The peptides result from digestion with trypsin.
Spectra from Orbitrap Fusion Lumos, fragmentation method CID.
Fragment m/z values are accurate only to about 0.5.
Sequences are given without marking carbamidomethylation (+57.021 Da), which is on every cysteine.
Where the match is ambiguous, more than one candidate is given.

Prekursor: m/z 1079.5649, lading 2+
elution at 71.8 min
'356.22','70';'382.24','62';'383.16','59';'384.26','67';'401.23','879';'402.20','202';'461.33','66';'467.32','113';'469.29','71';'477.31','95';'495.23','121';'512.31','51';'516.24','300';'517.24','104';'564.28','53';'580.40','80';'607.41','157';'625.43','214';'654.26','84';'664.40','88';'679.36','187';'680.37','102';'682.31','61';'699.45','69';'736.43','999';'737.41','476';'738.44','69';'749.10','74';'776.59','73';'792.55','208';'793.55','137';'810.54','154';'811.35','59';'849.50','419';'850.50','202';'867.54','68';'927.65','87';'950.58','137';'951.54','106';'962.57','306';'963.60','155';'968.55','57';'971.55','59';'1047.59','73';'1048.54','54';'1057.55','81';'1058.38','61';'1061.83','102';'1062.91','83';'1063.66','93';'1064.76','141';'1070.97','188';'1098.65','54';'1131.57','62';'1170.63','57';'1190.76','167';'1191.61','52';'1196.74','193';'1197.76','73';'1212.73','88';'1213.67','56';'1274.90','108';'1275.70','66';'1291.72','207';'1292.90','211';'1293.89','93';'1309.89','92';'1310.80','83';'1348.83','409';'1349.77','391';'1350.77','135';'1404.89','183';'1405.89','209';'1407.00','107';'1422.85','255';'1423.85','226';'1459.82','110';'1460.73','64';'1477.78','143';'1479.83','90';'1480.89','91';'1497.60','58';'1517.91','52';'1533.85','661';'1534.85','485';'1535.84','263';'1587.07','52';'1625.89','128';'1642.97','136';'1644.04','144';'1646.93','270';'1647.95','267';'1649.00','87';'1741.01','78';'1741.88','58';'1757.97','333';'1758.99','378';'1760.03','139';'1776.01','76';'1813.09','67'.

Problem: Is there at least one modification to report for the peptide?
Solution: No, there is none to report.

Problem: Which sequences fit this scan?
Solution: GVGGLQLGQGTIDLLGYDPER (99%)

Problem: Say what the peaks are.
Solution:
| m/z | ion |
|---|---|
| 401.23 | y3+ |
| 516.24 | y4+ |
| 679.36 | y5+ |
| 736.43 | y6+ |
| 849.50 | y7+ |
| 962.57 | y8+ |
| 1190.76 | y10+ |
| 1291.72 | y11+ |
| 1348.83 | y12+ |
| 1533.85 | y14+ |
| 1646.93 | y15+ |
| 512.31 | b6+ |
| 625.43 | b7+ |
| 810.54 | b9+ |
| 867.54 | b10+ |
| 968.55 | b11+ |
| 1196.74 | b13+ |
| 1309.89 | b14+ |
| 1422.85 | b15+ |
| 1479.83 | b16+ |
| 1642.97 | b17+ |
| 1757.97 | b18+ |
| 1459.82 | y13-NH3+ |
| 495.23 | b6-NH3+ |
| 607.41 | b7-H2O+ |
| 664.40 | b8-H2O+ |
| 792.55 | b9-H2O+ |
| 950.58 | b11-H2O+ |
| 1063.66 | b12-H2O+ |
| 1404.89 | b15-H2O+ |
| 1405.89 | b15-NH3+ |
| 1625.89 | b17-NH3+ |
| 1741.01 | b18-NH3+ |
| 356.22 | a5+ |
| 1070.97 | p-H2O++ |
| 402.20 | y3+ isotope |
| 517.24 | y4+ isotope |
| 680.37 | y5+ isotope |
| 737.41 | y6+ isotope |
| 811.35 | b9+ isotope |
| 963.60 | y8+ isotope |
| 1191.61 | y10+ isotope |
| 1197.76 | b13+ isotope |
| 1310.80 | b14+ isotope |
| 1349.77 | y12+ isotope |
| 1407.00 | b15-NH3+ isotope |
| 1423.85 | b15+ isotope |
| 1460.73 | y13-NH3+ isotope |
| 1480.89 | b16+ isotope |
| 1534.85 | y14+ isotope |
| 1644.04 | b17+ isotope |
| 1647.95 | y15+ isotope |
| 1741.88 | b18-NH3+ isotope |
| 1758.99 | b18+ isotope |

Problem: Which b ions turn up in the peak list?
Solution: b6, b7, b9, b10, b11, b13, b14, b15, b16, b17 and b18.

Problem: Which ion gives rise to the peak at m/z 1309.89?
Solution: m/z 1309.89 is identified as b14+, representing the first 14 residues (GVGGLQLGQGTIDL), charge 1+.

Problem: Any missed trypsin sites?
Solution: Missed cleavages: none.

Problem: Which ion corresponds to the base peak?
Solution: m/z 736.43: y6+, the last 6 residues (GYDPER), charge 1+.